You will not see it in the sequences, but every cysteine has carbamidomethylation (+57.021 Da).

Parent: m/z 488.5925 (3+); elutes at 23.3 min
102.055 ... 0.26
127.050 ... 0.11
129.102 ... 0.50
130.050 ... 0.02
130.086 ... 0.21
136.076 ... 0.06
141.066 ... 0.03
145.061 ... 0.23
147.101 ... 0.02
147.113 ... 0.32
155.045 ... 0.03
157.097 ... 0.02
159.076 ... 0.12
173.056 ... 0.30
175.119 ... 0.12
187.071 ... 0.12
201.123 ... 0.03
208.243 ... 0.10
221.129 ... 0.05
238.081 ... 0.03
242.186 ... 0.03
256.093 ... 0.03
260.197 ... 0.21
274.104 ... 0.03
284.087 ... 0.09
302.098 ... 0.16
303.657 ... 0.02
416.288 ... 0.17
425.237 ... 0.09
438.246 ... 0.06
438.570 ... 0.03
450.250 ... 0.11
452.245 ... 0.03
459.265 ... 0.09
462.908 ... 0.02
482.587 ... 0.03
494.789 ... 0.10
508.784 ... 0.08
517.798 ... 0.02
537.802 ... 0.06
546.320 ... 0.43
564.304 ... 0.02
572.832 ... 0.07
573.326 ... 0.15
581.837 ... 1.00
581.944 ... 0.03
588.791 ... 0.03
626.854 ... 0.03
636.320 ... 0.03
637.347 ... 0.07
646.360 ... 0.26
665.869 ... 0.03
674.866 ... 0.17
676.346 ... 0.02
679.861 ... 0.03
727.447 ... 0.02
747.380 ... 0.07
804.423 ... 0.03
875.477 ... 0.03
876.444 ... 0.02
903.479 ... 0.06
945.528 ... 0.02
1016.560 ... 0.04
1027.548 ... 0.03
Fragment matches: 147.113 y(1); 260.197 y(2); 416.288 y(4); 546.320 y(10)^2; 581.837 y(11)^2; 646.360 y(12)^2; 674.866 y(13)^2; 450.250 y(13)^3; 173.056 b(2); 302.098 b(3); 129.102 y(1)-18; 130.086 y(1)-17; 242.186 y(2)-18; 537.802 y(10)-17^2; 573.326 y(11)-17^2; 665.869 y(13)-18^2; 155.045 b(2)-18; 284.087 b(3)-18; 145.061 a(2); 274.104 a(3); 482.587 precursor-18^3; 157.097 int. GV; 159.076 int. GE-28; 187.071 int. GE; 102.055 immonium E; 136.076 immonium Y
Top candidate: DGEAGRYNGKGVLK (0.99)
Modifications: none
Calculated mass: 1462.7528 Da
Mass error: +1.9 ppm
Backbone bonds with an ion: 7 of 13
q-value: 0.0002
Protein match: Enolase (eno, A0AA88Z326)
Protein positions: 53-66
Neutral mass: 1462.756 Da

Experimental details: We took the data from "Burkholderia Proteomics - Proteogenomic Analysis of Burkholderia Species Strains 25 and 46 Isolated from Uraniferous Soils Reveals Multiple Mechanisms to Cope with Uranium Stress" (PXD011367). The sample was taken from Burkholderia sp. H5.7(2011). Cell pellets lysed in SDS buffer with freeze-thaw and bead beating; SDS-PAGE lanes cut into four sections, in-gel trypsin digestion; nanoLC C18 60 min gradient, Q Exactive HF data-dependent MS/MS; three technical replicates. Conditions of this sample: strain: SRS-46; genome: SAMN08567954; material: cells; treatment: uranyl nitrate; dose: 1000 µM uranium; time: 1 day; medium: 4 M medium with 0.04% yeast extract. Enzymatic digestion was performed using trypsin.